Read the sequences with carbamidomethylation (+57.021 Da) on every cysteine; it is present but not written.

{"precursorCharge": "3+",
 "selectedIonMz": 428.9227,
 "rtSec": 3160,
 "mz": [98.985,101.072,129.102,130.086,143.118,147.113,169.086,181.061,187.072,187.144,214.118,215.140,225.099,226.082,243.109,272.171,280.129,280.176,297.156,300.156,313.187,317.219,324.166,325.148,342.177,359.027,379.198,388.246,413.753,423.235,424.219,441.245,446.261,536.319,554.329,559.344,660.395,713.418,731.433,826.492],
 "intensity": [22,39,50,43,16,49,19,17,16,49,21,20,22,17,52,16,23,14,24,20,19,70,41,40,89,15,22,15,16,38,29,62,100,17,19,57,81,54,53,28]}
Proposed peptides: {"QNVVLATIEGLK": 0.99}
Monoisotopic mass: 1283.7449 Da | Precursor mass error: +1.1 ppm | Share of listed intensity explained: 85% | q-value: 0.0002 | Source protein: Small ribosomal subunit protein uS5 (rpsE, B0MGV4) | Species: Anaerostipes caccae | Measured neutral mass: 1283.746 Da | Order not shown by the fragments: Q1-N2, G10-L11
Peak annotations: y1 at 147.113, y3 at 317.219, y4 at 446.261, y5 at 559.344, y5++ at 280.176, y6 at 660.395, y7 at 731.433, b2 at 243.109, b3 at 342.177, b4 at 441.245, b5 at 554.329, y1-H2O at 129.102, y1-NH3 at 130.086, y7-H2O at 713.418, y8-H2O++ at 413.753, b2-H2O at 225.099, b2-NH3 at 226.082, b3-H2O at 324.166, b3-NH3 at 325.148, b4-H2O at 423.235, b4-NH3 at 424.219, b5-H2O at 536.319, a1 at 101.072, internal-EG at 187.072, internal-TI-CO at 187.144, internal-NV at 214.118, internal-TI at 215.140, internal-IEG at 300.156, internal-NVV at 313.187

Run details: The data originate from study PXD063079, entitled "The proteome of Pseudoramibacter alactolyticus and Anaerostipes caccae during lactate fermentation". Organisms in this study: Anaerostipes caccae and Pseudoramibacter alactolyticus. Mid-exponential cell pellets lysed by bead beating in deoxycholate/B-PER, TCA precipitation, reduction/alkylation, trypsin digestion, C18 tip cleanup; label-free nanoLC-MS/MS on Q Exactive, C18, positive mode, Top10 DDA. Recorded for this sample: material: cells; time: mid-exponential phase. Digested with trypsin. Spectra from Q Exactive, fragmentation method HCD.